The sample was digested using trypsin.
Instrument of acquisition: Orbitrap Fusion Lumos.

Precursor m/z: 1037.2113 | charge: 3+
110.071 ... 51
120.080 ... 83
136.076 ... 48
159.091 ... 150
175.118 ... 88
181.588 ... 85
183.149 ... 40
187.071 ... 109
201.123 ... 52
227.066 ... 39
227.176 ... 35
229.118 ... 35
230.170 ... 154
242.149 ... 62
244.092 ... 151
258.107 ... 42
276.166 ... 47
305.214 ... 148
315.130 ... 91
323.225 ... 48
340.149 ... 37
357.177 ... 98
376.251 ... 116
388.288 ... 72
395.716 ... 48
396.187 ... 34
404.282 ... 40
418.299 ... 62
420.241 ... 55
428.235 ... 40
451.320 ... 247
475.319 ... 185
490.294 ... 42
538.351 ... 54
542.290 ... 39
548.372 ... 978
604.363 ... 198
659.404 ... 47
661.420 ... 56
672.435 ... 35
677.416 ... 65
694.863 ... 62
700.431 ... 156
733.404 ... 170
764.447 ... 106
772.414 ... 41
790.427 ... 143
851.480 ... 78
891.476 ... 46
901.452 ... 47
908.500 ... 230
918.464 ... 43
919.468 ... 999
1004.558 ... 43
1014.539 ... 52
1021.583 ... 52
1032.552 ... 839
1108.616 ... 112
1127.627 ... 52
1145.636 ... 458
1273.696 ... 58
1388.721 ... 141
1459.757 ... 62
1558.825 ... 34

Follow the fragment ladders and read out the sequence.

The precursor m/z of 1037.2113 at charge 3+ translates to a neutral mass of 3108.612 Da.

y series, reading in from the C-terminus, initial value water plus a proton (19.018):
y1 451.320: +432.302 = K(+304.21)
y2 548.372: +97.052 = P
y3 677.416: +129.044 = E
y4 764.447: +87.031 = S
y5 851.480: +87.033 = S
y6 908.500: +57.020 = G
y7 1021.583: +113.083 = L/I
y8 1108.616: +87.033 = S
Last y ion to whole peptide (MH+): 2001.00 = a gap (residues unknown)

b ladder, starting at 1.007 for a proton, read from the N-terminus:
b1 376.251: +375.244 = A with the terminal +304.21
b2 475.319: +99.068 = V
b3 604.363: +129.044 = E
b4 733.404: +129.041 = E
b5 790.427: +57.023 = G
b6 919.468: +129.041 = E
b7 1032.552: +113.084 = L/I
b8 1145.636: +113.084 = L/I
b9 1273.696: +128.060 = Q
b10 1388.721: +115.025 = D
b11 1459.757: +71.036 = A
b12 1558.825: +99.068 = V

The complement of y 1108.616 lies 443.19 from b 1558.825: a gap (residues unknown)

Result: [TMTpro]-AVEEGELLQDAV<443.19>SLGSSEPK[TMTpro], incomplete where a mass is shown. Read L as L or I.

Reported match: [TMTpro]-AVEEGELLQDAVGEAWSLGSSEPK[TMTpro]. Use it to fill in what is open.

- GEAW: calculated 443.180, observed 443.19
Calculated mass 3108.611 Da; observed 3108.612 Da.

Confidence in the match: firm
Fragment assignments: Imm-W 159.091; EG internal 187.071; SL internal 201.123; LL internal 227.176; VE internal 229.118; LQ internal 242.149; QD internal 244.092; GEA internal 258.107; whole tag 305.214; QDA internal 315.130; LQD internal 357.177; b(1) 376.251; y(1) 451.320; b(2) 475.319; y(2) 548.372; b(3) 604.363; y(3)-H2O 659.404; y(3) 677.416; b(4) 733.404; y(4) 764.447; b(5)-H2O 772.414; b(5) 790.427; y(5) 851.480; y(6)-NH3 891.476; b(6)-H2O 901.452; y(6) 908.500; b(6) 919.468; y(7)-NH3 1004.558; b(7)-H2O 1014.539; y(7) 1021.583; b(7) 1032.552; y(8) 1108.616; b(8)-H2O 1127.627; b(8) 1145.636; b(9) 1273.696; b(10) 1388.721; b(11) 1459.757; b(12) 1558.825